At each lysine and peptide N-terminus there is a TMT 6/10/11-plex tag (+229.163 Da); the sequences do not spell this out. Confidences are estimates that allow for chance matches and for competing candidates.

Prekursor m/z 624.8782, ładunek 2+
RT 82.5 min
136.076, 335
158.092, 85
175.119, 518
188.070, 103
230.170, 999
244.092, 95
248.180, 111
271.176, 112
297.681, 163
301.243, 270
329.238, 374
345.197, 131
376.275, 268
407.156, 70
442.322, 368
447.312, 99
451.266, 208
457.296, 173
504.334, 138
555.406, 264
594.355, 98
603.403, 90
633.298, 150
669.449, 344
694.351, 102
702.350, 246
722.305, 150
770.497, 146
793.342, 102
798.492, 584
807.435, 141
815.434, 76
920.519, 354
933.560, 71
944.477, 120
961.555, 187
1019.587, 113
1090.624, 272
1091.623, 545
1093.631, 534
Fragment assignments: imm(Y) (136.08) | y1-NH3 (158.09) | y1 (175.12) | intact tag (230.17) | int(NE) (244.09) | y2-NH3 (271.18) | a1 (301.24) | b1 (329.24) | int(NEY) (407.16) | b2 (442.32) | y3 (451.27) | b3 (555.41) | b4 (669.45) | y5 (694.35) | a5 (770.50) | b5 (798.49) | y6 (807.44) | y7 (920.52) | a6 (933.56) | b6 (961.56)
Sequence: VLINEYLR
Probability correct: 0.99
Also possible: -
PTMs: only the fixed ones
Chemical formula: C55[13C]4H98N13[15N]O15
Mass error: -1.8 ppm
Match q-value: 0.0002
Source protein: LDL receptor protein 1, isoform F (LRP1, A0A0B4KFD1)
Organism: Drosophila melanogaster
Precursor neutral mass: 1247.742 Da
Residues the ladder does not order: none

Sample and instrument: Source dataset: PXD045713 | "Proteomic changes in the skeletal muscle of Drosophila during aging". This sample is of Drosophila melanogaster origin. Sample conditions: run type: fraction series; strain: w1118; material: thorax (skeletal muscle), male; mixed conditions: age 1 week and 8 weeks; fraction: 8. Digested with trypsin. The instrument was Orbitrap Fusion, and the fragmentation method was HCD.